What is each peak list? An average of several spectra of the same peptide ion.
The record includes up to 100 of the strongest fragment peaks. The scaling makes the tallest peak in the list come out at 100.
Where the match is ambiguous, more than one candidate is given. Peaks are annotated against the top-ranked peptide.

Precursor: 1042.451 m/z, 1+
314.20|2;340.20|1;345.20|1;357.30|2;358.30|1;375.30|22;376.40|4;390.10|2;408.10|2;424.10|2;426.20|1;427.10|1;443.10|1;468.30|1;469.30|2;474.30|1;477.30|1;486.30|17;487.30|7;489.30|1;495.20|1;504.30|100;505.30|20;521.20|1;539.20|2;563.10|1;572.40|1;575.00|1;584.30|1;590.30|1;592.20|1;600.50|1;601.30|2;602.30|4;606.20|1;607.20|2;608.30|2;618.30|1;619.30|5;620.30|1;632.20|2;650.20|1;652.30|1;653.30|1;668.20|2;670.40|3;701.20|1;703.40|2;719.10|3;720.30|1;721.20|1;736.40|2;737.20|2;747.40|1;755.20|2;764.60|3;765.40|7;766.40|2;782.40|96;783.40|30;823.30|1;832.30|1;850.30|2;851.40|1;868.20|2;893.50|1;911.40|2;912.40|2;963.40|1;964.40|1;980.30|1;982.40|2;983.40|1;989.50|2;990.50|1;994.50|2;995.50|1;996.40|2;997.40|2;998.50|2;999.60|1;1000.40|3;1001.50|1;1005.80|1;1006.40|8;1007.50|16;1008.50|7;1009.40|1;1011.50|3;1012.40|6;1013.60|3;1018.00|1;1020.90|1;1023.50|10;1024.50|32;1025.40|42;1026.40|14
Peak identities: 375.30 [y_3], 376.40 [y_3 M+1], 486.30 [y_4-H2O], 487.30 [y_4-H2O M+1], 504.30 [y_4], 505.30 [y_4 M+1], 782.40 [y_6], 783.40 [y_6 M+1], 1024.50 [parent-H2O], 1025.40 [parent-NH3]
Interpretation: MEYDESLR (very high)
Modified residues: none
Chemical formula: C43H67N11O17S
Calculated mass: 1041.4437 Da
Cleavages seen: 3 of 7
Protein: Small ribosomal subunit protein uS9 (rpsI, P0A7X3)
Location: 88-95
Stretches of unproven order: M1-E2, Y3-D4, S6-R8

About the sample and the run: Derived from Escherichia coli. Fragmentation = CID. Fragment masses are of low resolution, good to about 0.5 m/z.